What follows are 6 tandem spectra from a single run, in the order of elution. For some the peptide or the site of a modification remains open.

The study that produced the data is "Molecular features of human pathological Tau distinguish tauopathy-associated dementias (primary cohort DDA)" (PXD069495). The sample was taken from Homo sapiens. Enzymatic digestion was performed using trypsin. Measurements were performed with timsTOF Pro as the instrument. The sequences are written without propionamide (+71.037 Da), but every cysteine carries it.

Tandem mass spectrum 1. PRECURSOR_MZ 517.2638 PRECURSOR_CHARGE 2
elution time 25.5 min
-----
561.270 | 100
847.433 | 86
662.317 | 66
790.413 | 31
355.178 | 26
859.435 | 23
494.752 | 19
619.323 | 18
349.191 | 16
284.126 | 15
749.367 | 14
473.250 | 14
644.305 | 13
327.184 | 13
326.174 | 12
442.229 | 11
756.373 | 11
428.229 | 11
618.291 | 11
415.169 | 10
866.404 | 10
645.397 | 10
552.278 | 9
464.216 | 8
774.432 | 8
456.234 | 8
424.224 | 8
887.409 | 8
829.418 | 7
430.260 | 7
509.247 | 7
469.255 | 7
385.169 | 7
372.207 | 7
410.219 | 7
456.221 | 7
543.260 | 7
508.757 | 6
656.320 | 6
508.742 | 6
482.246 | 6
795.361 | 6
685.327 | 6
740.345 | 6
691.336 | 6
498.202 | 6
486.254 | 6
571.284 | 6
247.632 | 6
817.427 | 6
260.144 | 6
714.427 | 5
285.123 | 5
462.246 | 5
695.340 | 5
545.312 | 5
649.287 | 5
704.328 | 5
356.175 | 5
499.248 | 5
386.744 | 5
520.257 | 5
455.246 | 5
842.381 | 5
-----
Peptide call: WGKTPDAMK
Estimated confidence: very high, 99%
Protein: Ferritin light chain (FTL, P02792); Location: 90-98; Species: Homo sapiens
Peak identities: 260.144 y2-H2O; 284.126 int PDA; 349.191 y3; 355.178 b3-NH3; 372.207 b3; 385.169 int TPDA; 424.224 y8²⁺; 442.229 int KTPD; 455.246 b4-H2O; 456.221 b4-NH3; 464.216 y4; 473.250 b4; 508.742 parent-NH3²⁺; 509.247 parent-NH3²⁺ M+1; 543.260 y5-H2O; 561.270 y5; 644.305 y6-H2O; 662.317 y6; 685.327 b6; 756.373 b7; 790.413 y7; 829.418 y8-H2O; 847.433 y8; 887.409 b8

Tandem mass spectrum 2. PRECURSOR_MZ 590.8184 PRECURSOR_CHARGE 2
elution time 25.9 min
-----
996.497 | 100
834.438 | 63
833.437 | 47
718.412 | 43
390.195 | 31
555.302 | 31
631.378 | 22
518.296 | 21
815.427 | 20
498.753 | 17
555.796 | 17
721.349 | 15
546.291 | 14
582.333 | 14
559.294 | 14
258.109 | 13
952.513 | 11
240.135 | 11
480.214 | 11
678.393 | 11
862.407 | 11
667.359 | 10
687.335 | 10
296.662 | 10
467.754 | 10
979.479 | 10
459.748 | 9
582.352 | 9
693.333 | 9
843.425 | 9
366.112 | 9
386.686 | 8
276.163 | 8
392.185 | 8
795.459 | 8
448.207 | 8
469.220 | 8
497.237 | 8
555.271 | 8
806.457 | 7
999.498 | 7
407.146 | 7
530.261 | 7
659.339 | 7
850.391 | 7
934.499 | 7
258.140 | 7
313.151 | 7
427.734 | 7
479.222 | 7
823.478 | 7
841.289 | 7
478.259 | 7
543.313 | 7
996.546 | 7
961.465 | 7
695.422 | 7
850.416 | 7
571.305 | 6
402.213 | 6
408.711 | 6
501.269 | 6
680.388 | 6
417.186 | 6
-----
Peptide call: ALYN(+0.98)SIKNEK
Estimated confidence: very high, 99%
Protein: PH and SEC7 domain-containing protein 3 (PSD3, Q9NYI0); Location: 726-735; Species: Homo sapiens
Peak identities: 258.140 y2-H2O; 390.195 y3; 408.711 y7-NH3²⁺; 498.753 y8²⁺; 501.269 y4-NH3; 518.296 y4; 546.291 y9-H2O²⁺; 555.302 y9²⁺; 631.378 y5; 718.412 y6; 815.427 y7-H2O; 833.437 y7; 979.479 y8-NH3; 996.497 y8

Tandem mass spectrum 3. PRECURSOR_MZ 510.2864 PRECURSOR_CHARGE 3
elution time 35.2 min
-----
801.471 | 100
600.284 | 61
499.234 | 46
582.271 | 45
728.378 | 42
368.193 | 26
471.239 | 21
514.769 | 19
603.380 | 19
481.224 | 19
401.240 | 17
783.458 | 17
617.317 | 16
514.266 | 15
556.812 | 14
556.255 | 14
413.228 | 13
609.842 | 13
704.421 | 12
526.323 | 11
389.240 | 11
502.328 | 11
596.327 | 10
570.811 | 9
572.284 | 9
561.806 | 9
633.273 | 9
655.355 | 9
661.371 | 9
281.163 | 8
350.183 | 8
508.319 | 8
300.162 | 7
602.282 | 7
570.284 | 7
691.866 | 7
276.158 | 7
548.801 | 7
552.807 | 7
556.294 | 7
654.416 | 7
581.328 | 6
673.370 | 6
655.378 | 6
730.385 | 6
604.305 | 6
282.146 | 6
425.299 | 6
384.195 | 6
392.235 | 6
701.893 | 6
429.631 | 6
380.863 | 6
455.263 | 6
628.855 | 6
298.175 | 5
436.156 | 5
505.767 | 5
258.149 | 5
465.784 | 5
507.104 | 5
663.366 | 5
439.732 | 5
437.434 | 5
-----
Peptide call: QVAS(-18.01)MTKPTTIIEK
Estimated confidence: high, 85%
Protein: Fatty acid-binding protein, heart (FABP3, P05413); Location: 32-45; Species: Homo sapiens
Peak identities: 258.149 y2-H2O; 276.158 y2; 281.163 b3-H2O; 282.146 b3-NH3; 350.183 b4-H2O; 368.193 b4; 389.240 y3; 392.235 y7-H2O²⁺; 401.240 y7²⁺; 471.239 a5; 481.224 b5-H2O; 499.234 b5; 502.328 y4; 514.266 b10²⁺; 526.323 int PTTII; 561.806 b11-H2O²⁺; 570.811 b11²⁺; 572.284 a6; 581.328 y10²⁺; 582.271 b6-H2O; 600.284 b6; 603.380 y5; 691.866 b13²⁺; 704.421 y6; 728.378 b7; 783.458 y7-H2O; 801.471 y7

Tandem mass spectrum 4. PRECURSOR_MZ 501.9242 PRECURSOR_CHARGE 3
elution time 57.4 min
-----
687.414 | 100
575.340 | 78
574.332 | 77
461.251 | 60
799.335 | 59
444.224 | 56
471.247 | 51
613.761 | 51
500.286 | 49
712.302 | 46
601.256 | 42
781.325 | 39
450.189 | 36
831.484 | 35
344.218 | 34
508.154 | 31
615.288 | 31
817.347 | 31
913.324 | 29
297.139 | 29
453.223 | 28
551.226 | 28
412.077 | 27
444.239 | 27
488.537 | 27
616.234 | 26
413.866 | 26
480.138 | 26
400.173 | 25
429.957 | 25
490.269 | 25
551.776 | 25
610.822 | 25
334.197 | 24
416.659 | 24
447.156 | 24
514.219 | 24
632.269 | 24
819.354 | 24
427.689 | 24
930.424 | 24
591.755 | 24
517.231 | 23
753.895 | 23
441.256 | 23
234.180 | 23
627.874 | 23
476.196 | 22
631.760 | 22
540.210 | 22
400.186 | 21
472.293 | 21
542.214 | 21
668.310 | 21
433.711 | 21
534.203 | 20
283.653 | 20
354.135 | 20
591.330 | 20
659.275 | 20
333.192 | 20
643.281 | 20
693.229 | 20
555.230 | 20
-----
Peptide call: AVHYN(+0.98)GSSLLQWK
Estimated confidence: moderate, 70%
Peak identities: 333.192 y2; 344.218 y5²⁺; 400.173 b8-H2O²⁺; 444.224 y3-NH3; 453.223 b4-H2O; 461.251 y3; 574.332 y4; 615.288 a6; 643.281 b6; 687.414 y5; 712.302 b7-H2O; 799.335 b8-H2O; 817.347 b8; 930.424 b9

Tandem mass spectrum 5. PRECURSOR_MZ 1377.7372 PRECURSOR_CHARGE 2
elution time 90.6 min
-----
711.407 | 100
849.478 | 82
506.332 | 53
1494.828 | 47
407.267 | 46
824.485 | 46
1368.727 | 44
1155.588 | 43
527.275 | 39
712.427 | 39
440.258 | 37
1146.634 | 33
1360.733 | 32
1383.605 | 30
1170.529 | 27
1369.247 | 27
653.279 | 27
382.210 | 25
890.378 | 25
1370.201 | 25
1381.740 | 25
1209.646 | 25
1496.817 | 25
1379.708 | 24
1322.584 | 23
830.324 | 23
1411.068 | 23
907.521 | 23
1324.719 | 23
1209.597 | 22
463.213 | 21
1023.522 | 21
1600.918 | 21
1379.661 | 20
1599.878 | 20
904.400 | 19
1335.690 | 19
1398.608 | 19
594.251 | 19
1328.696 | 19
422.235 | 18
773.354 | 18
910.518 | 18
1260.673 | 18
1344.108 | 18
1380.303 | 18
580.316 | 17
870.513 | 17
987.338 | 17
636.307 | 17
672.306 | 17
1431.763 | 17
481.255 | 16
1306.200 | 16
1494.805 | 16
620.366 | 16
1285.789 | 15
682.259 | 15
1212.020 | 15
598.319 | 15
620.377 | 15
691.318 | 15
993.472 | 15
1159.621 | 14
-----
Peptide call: VPAATSAIITNDGIGIN(+0.98)PAQTAGNVFLK
Estimated confidence: low, 45%
Not ruled out: VPAATSAIITNDGIGINPAQTAGNVFLK at M+1 - very low, 20%; VPAATSAIITNDGIGINPAQ(+0.98)TAGNVFLK - very low, 15%
Peak identities under the best match: 407.267 y3; 422.235 b5-H2O; 440.258 b5; 506.332 y4; 527.275 b6; 580.316 b7-H2O; 598.319 b7; 620.377 y5; 711.407 b8; 824.485 b9; 849.478 y8; 907.521 b10-H2O; 1260.673 y12; 1324.719 b14; 1368.727 parent-H2O²⁺; 1369.247 parent-NH3²⁺; 1381.740 b15; 1494.805 b16

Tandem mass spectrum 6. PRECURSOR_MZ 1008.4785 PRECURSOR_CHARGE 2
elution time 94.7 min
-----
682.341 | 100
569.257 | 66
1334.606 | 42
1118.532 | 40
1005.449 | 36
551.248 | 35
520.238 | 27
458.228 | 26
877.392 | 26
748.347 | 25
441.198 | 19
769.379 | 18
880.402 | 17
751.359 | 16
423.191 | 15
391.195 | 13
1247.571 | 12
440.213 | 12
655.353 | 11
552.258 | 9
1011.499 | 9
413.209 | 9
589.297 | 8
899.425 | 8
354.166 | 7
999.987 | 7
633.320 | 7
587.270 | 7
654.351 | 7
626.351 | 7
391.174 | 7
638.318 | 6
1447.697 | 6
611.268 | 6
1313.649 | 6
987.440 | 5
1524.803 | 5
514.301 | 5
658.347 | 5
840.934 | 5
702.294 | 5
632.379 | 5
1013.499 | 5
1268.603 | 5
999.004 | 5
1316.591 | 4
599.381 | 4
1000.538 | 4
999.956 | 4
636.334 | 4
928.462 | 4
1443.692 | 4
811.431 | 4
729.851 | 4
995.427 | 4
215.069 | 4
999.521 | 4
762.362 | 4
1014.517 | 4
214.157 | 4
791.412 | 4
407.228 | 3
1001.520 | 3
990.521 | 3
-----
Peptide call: (-18.01)-ELESQISELQEDLESER
Estimated confidence: moderate, 75%
Peak identities: 354.166 b3; 391.195 y3; 423.191 b4-H2O; 441.198 b4; 458.228 int LESQ; 520.238 y4; 551.248 b5-H2O; 569.257 b5; 633.320 y5; 654.351 a6; 682.341 b6; 748.347 y6; 751.359 b7-H2O; 769.379 b7; 877.392 y7; 880.402 b8-H2O; 987.440 y8-H2O; 999.956 parent-NH3²⁺; 1005.449 y8; 1011.499 b9; 1118.532 y9; 1247.571 y10; 1268.603 b11; 1316.591 y11-H2O; 1334.606 y11; 1447.697 y12